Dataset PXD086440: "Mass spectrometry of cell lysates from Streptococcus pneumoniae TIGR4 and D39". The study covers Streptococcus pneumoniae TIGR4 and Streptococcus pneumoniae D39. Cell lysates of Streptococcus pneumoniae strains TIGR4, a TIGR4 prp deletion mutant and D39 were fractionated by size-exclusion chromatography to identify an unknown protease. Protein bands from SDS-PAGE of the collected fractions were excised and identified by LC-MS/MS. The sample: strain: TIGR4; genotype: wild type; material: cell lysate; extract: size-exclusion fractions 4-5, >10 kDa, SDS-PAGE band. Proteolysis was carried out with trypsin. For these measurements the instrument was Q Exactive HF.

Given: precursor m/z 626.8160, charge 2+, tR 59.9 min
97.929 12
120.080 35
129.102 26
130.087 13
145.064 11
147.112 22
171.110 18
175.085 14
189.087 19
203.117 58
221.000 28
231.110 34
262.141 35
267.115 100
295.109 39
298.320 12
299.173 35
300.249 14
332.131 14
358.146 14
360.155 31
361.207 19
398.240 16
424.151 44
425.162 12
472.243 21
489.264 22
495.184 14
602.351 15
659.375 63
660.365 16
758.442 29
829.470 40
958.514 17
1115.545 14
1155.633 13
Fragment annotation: a2 (267.12), y6 (659.38), b3 (424.15), y8 (829.47), b2 (295.11), y2 (262.14), imm. F (120.08), internal GLQ (299.17), b2-CH4SO (231.11), b3-CH4SO (360.16), y7 (758.44), y1-H2O (129.10), y1 (147.11), y4 (489.26), y4-NH3 (472.24), y3 (361.21), y9 (958.51), internal VGLQ (398.24), y5 (602.35), b4 (495.18), y1-NH3 (130.09)
Best candidate: M(+15.99)FEAVGLQVDK
Match confidence: 99%
Theoretical neutral mass: 1251.6169 Da | Intensity explained: 71% | Cleavages seen: 9 of 10 | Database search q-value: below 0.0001 | Measured neutral mass: 1251.617 Da | Order taken from the database: M1-F2